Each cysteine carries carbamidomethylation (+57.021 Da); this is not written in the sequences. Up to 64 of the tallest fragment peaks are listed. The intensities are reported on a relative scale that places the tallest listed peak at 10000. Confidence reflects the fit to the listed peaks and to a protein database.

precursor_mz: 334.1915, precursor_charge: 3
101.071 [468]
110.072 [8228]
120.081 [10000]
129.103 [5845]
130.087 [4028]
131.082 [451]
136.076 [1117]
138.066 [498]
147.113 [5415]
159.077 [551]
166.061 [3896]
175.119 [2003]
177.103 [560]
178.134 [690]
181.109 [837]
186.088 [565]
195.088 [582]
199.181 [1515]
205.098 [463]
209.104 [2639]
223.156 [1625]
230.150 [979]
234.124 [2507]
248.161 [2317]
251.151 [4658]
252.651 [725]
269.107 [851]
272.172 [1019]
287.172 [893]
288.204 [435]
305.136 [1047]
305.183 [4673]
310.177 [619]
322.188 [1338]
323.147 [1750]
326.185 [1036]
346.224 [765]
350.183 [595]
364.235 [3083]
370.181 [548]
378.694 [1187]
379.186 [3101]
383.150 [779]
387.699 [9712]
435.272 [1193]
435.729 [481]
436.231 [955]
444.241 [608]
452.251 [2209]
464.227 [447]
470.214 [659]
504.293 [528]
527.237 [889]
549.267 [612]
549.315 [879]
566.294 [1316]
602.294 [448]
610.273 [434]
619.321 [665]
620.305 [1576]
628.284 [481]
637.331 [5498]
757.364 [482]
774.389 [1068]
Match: LIHANFGTK - 0.99
Mods: none | Calculated mass: 999.5502 Da | Explained intensity: 81% | Cleavages seen: 8 of 8 | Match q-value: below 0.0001 | Neutral mass: 999.553 Da
Labelled peaks:
y1: 147.113
y2: 248.161
y3: 305.183
y4: 452.251
y5: 566.294
y6: 637.331
y7: 774.389
y7(2+): 387.699
y8(2+): 444.241
b3: 364.235
b4: 435.272
b5: 549.315
y1-18: 129.103
y1-17: 130.087
y2-18: 230.150
y3-18: 287.172
y5-17: 549.267
y6-18: 619.321
y6-17: 620.305
y7-17: 757.364
y7-18(2+): 378.694
y7-17(2+): 379.186
y8-17(2+): 435.729
b3-18: 346.224
a2: 199.181
internal-GT-28: 131.082
internal-GT: 159.077
internal-FG-28: 177.103
internal-HA-28: 181.109
internal-AN: 186.088
internal-FG: 205.098
internal-HA: 209.104
internal-IH-28: 223.156
internal-IH: 251.151
internal-IHA: 322.188
internal-HAN: 323.147
internal-IHAN: 436.231
internal-HANF: 470.214
immonium H: 110.072
immonium F: 120.081

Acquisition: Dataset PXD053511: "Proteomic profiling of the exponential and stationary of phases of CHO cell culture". In terms of species, the sample is from Cricetulus griseus. Sample conditions: strain: CHO-K1GS (non-antibody producing); material: cell pellet; medium: CD FortiCHO with 4 mM L-glutamine; treatment: cycloheximide before harvest; dose: 100 µg/ml for 5 min; time: 96 h (exponential phase). The proteins were cleaved with trypsin. Measured on Orbitrap Eclipse (HCD).